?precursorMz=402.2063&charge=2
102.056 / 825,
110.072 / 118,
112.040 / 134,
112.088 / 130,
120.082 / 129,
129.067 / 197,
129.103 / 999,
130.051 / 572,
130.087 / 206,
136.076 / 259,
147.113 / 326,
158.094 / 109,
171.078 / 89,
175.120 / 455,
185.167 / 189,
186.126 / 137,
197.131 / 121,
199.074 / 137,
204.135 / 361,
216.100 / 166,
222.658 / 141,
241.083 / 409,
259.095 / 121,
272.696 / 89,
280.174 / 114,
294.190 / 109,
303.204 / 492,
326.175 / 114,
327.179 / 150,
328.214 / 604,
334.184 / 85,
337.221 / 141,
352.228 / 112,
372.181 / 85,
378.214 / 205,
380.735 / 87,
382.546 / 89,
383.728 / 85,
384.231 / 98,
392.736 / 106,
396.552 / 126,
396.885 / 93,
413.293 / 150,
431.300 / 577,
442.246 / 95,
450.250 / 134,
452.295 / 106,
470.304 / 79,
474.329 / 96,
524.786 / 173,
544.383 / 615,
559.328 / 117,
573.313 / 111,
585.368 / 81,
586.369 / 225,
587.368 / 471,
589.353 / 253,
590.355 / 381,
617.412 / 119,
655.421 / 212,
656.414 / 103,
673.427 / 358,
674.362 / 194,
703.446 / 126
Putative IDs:
  EDAANRK: 85%
  none of these: 15%
PTMs: none
Calculated monoisotopic mass: 802.3933 Da
Precursor mass error: +5.9 ppm
Matched intensity: 21%
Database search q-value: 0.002
Organism: Bos taurus
Neutral mass: 802.398 Da
Residues whose order the peaks leave open: A3-R6
Peak annotations: 102.056 = a1, 112.088 = R-NH3 immonium, 129.103 = y1-H2O, 130.087 = y1-NH3, 147.113 = y1, 280.174 = y5²⁺, 559.328 = y5, 674.362 = y6

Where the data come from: Organism(s): Acididesulfobacillus acetoxydans. Sample details: strain: DSM 29876; material: cells; medium: anoxic basal medium with glycerol and yeast extract; time: mid-exponential phase; treatment: nitrate as electron acceptor (20 mM nitrate). Digestion was done with trypsin. Spectra were recorded on Orbitrap Exploris 480 using HCD fragmentation.